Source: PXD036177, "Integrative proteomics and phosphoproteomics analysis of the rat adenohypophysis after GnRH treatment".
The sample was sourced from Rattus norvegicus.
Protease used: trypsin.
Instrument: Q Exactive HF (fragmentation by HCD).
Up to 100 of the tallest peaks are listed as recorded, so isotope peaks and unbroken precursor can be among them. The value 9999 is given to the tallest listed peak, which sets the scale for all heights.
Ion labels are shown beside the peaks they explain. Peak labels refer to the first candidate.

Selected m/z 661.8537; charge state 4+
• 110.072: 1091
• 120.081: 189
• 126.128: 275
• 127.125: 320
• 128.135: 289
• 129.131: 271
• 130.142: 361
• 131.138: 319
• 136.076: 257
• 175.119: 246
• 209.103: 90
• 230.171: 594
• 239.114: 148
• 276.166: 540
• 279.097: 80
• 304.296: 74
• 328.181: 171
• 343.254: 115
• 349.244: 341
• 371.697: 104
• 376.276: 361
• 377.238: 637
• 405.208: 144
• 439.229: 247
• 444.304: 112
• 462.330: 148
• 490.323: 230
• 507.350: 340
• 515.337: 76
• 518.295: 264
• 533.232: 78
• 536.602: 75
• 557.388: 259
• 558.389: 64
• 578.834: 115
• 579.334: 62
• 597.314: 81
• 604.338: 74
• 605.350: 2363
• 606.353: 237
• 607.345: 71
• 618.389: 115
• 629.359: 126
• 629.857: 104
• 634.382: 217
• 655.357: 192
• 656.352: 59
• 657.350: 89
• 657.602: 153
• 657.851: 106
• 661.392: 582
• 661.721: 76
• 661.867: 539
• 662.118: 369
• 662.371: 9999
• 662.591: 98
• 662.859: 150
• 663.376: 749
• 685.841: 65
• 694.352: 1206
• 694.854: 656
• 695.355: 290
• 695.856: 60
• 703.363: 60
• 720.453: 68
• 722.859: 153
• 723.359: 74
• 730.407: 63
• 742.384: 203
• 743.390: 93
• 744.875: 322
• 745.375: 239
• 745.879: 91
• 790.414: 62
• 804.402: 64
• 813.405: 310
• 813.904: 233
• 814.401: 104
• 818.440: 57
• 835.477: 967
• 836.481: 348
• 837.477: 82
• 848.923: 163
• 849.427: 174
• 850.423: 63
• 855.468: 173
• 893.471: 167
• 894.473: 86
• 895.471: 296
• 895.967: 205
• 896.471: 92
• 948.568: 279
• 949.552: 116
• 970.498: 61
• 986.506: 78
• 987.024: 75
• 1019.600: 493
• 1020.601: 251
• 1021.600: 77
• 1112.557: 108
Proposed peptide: no confident match
Observed mass: 2643.386 Da